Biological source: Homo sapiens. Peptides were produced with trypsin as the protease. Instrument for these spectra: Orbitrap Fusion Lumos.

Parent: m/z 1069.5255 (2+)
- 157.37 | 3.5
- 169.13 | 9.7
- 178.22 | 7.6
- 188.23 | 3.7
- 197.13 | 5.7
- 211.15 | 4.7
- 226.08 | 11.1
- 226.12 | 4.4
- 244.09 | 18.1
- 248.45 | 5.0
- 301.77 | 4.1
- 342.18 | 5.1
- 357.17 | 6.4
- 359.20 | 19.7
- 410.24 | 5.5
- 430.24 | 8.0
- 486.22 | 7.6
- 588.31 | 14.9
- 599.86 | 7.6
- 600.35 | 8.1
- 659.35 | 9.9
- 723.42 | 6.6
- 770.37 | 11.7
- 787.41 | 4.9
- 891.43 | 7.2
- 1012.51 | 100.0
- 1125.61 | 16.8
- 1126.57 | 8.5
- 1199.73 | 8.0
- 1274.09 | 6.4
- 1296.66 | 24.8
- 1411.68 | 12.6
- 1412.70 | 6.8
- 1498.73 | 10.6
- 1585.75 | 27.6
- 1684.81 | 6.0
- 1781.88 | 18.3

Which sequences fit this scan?
* ENLPVSSDGNLPQQAASAPSR (prob. 99%)

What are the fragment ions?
{"y(10)": 1012.51, "y(16)": 1585.75, "y(13)": 1296.66, "y(3)": 359.20, "y(18)": 1781.88, "b(2)": 244.09, "y(11)": 1125.61, "y(6)": 588.31, "y(14)": 1411.68, "y(8)-NH3": 770.37, "b(2)-H2O": 226.08, "y(15)": 1498.73, "y(7)": 659.35, "int. PV-CO": 169.13, "y(4)": 430.24, "int. PVSSD": 486.22, "y(18)²⁺": 891.43, "b(3)": 357.17, "y(17)": 1684.81, "int. PV": 197.13, "y(8)": 787.41, "int. LP": 211.15, "int. PQ": 226.12}

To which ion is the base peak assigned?
m/z 1012.51 is assigned as y(10), that is, the last 10 residues (PQQAASAPSR), charge 1+.